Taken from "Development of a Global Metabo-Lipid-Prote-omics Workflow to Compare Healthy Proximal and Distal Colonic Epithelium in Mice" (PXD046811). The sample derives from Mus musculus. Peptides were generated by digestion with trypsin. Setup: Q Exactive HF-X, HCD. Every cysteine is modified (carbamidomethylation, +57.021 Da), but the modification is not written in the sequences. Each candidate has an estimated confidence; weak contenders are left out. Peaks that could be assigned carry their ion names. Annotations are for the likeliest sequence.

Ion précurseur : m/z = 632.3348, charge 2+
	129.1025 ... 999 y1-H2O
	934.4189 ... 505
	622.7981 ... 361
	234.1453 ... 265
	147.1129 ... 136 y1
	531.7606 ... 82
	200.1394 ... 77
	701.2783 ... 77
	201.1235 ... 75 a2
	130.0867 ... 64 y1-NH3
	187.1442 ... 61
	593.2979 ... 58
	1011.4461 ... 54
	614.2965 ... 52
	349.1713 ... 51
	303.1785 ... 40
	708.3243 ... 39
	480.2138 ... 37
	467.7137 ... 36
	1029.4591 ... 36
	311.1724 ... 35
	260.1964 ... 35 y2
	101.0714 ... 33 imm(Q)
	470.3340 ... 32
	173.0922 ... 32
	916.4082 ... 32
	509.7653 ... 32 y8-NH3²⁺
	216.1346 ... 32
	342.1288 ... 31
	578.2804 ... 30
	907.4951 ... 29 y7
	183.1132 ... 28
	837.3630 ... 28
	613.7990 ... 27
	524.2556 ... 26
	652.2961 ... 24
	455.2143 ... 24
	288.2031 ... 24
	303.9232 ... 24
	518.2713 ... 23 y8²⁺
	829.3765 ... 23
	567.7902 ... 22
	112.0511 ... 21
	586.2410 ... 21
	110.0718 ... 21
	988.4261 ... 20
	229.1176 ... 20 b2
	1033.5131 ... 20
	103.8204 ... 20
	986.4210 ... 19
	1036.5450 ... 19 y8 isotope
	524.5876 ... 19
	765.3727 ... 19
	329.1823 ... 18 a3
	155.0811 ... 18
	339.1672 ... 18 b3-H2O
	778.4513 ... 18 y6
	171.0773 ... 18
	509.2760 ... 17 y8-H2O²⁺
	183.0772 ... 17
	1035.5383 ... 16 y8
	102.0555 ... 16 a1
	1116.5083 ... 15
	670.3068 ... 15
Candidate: EVQEENKFLK
Certainty: probable, 90%
Formula: C56H90N14O19; Monoisotopic mass: 1262.6507 Da; Mass error: +3.5 ppm; Matched intensity: 38%; Order taken from the database: E1-V2, E5-F8